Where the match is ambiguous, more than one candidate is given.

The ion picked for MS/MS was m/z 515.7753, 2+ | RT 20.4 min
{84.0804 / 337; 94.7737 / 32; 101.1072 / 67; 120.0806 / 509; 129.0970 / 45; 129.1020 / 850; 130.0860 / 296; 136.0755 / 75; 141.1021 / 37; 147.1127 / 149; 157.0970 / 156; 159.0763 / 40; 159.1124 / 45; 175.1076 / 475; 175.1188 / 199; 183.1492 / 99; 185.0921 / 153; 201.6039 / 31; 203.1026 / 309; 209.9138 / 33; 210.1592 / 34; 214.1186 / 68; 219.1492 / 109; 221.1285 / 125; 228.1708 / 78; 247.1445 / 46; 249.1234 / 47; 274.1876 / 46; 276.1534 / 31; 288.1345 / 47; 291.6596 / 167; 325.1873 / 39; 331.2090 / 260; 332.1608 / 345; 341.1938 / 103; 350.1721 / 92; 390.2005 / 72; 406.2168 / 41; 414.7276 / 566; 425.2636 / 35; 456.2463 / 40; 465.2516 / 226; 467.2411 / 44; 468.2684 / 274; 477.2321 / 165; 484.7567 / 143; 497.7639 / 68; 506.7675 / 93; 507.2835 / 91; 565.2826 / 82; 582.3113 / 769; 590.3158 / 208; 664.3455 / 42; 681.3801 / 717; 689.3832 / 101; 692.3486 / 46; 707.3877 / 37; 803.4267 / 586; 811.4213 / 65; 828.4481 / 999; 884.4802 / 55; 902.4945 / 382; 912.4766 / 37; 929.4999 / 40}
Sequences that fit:
- TTFVNHGVR (firm, 99%)
Molecular formula: C45H71N15O13 | Monoisotopic mass: 1029.5356 Da | Mass error: +0.5 ppm | Explained intensity: 69% | Bond coverage: 8 of 8 | Measured neutral mass: 1029.536 Da | Specificity: one end was not made by the enzyme | Residues whose order the peaks leave open: none
Labelled peaks:
{84.0804 / 337 = unassigned; 94.7737 / 32 = unassigned; 101.1072 / 67 = unassigned; 120.0806 / 509 = immonium F; 129.0970 / 45 = unassigned; 129.1020 / 850 = int GV-CO; 130.0860 / 296 = unassigned; 136.0755 / 75 = unassigned; 141.1021 / 37 = unassigned; 147.1127 / 149 = unassigned; 157.0970 / 156 = int GV; 159.0763 / 40 = unassigned; 159.1124 / 45 = unassigned; 175.1076 / 475 = a(2); 175.1188 / 199 = y(1); 183.1492 / 99 = unassigned; 185.0921 / 153 = b(2)-H2O; 201.6039 / 31 = unassigned; 203.1026 / 309 = b(2); 209.9138 / 33 = unassigned; 210.1592 / 34 = unassigned; 214.1186 / 68 = int VN; 219.1492 / 109 = int FV-CO; 221.1285 / 125 = int TF-CO; 228.1708 / 78 = unassigned; 247.1445 / 46 = int FV; 249.1234 / 47 = int TF; 274.1876 / 46 = y(2); 276.1534 / 31 = unassigned; 288.1345 / 47 = unassigned; 291.6596 / 167 = y(5) 2+; 325.1873 / 39 = unassigned; 331.2090 / 260 = y(3); 332.1608 / 345 = b(3)-H2O; 341.1938 / 103 = y(6) 2+; 350.1721 / 92 = b(3); 390.2005 / 72 = unassigned; 406.2168 / 41 = y(7)-NH3 2+; 414.7276 / 566 = y(7) 2+; 425.2636 / 35 = unassigned; 456.2463 / 40 = y(8)-H2O 2+; 465.2516 / 226 = y(8) 2+; 467.2411 / 44 = unassigned; 468.2684 / 274 = y(4); 477.2321 / 165 = unassigned; 484.7567 / 143 = unassigned; 497.7639 / 68 = unassigned; 506.7675 / 93 = precursor-H2O 2+; 507.2835 / 91 = unassigned; 565.2826 / 82 = y(5)-NH3; 582.3113 / 769 = y(5); 590.3158 / 208 = unassigned; 664.3455 / 42 = unassigned; 681.3801 / 717 = y(6); 689.3832 / 101 = unassigned; 692.3486 / 46 = unassigned; 707.3877 / 37 = unassigned; 803.4267 / 586 = unassigned; 811.4213 / 65 = y(7)-NH3; 828.4481 / 999 = y(7); 884.4802 / 55 = unassigned; 902.4945 / 382 = unassigned; 912.4766 / 37 = y(8)-NH3; 929.4999 / 40 = y(8)}

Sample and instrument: Sample species: Prevotella intermedia ATCC 25611 = DSM 20706. The protease here was trypsin. What were the spectra measured on? Orbitrap Fusion Lumos.